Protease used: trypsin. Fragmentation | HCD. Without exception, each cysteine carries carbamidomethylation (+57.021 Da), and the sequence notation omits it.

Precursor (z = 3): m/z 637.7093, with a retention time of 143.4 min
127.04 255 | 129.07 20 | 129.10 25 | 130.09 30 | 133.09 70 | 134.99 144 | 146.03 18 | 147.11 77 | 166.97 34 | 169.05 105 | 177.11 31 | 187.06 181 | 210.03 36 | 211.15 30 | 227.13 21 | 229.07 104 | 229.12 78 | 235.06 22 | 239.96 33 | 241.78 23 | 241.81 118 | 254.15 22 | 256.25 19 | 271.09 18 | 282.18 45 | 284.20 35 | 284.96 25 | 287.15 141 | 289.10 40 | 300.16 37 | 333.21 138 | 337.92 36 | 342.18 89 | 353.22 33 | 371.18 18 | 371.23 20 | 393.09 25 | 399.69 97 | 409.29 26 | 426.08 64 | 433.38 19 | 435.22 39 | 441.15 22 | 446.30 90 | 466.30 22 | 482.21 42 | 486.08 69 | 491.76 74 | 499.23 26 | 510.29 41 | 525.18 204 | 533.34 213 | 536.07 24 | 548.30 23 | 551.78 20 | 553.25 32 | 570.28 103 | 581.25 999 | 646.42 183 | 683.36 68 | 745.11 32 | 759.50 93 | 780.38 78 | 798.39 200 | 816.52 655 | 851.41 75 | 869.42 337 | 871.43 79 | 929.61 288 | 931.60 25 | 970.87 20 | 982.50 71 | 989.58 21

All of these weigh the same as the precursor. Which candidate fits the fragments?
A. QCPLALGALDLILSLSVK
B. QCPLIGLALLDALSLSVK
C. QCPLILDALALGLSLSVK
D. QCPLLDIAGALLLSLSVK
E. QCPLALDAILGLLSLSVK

E.

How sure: firm
Peak annotations: y1 (147.11); y3 (333.21); y4 (446.30); y5 (533.34); y6 (646.42); y7 (759.50); y8 (816.52); y9 (929.61); b2 (289.10); b4 (499.23); b5 (570.28); b6 (683.36); b7 (798.39); b8 (869.42); b9 (982.50); y1-H2O (129.10); y1-NH3 (130.09); b2-H2O (271.09); b4-NH3 (482.21); b7-H2O (780.38); b8-H2O (851.41); int(PL) (211.15); int(LD) (229.12); int(PLA) (282.18); int(ILG) (284.20); int(ALD) (300.16); int(GLLS) (371.23); int(PLALD) (510.29)